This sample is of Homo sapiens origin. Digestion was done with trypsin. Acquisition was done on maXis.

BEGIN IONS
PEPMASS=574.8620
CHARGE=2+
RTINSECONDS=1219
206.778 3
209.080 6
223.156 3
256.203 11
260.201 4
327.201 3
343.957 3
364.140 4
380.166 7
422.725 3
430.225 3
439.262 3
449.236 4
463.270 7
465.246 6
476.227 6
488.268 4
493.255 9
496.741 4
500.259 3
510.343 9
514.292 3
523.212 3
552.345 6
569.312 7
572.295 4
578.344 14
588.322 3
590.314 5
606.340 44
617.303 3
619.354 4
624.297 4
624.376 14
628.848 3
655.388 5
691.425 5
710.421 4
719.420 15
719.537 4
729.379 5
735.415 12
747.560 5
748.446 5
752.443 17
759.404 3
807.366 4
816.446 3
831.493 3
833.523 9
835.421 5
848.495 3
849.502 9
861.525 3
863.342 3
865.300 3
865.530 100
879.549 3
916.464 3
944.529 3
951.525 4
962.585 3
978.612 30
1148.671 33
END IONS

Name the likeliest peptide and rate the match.
* [+57.0215]-LILQNHILK (85%)

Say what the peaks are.
260.201 [y_2]; 510.343 [y_4]; 752.443 [y_6]; 865.530 [y_7]; 978.612 [y_8]; 735.415 [y_6-NH3]; 848.495 [y_7-NH3]; 256.203 [a_2]; 380.166 [QNH internal]; 493.255 [LQNH internal]

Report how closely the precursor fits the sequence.
From the calculated m/z, 574.8611, an error of +1.5 ppm follows.

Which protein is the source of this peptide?
Periostin (POSTN, Q15063), residues 427 to 435.

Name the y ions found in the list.
y2, y4, y6, y7 and y8.